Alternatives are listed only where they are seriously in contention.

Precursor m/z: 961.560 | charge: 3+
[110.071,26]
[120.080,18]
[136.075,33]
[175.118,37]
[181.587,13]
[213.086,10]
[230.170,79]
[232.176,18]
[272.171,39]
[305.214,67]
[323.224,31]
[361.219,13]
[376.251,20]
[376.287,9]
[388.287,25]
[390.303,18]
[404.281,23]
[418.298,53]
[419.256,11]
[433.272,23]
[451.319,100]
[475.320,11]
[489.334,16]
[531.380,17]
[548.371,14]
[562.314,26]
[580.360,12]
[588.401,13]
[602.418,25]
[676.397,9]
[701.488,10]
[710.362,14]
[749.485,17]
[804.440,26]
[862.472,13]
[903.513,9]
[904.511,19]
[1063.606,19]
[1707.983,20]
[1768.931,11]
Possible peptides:
- (tmtpro)-QEIEVLK(tmtpro)EEIGNAQLEK(tmtpro) | very likely
Elemental formula: C109[13C]21H219N25[15N]6O40
Theoretical neutral mass: 2881.6582 Da
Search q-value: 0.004
Protein: Kinectin (Ktn1, Q61595)
Position in protein: 839-855
Neutral mass: 2881.658 Da
Order taken from the database: I3-E4, L6-I10, G11-L15
Fragment annotation: whole tag at 305.21, b1 at 433.27, y1 at 451.32, b2 at 562.31, y2 at 580.36, b4 at 804.44, b5 at 903.51, y7 at 1063.61

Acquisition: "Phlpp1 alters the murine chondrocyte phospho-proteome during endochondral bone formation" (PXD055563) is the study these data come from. This sample is of Mus musculus origin. Sample details: material: chondrocytes; extract: total protein (unenriched); fraction: 02. The enzyme used for digestion was trypsin. Data acquired on Orbitrap Fusion Lumos.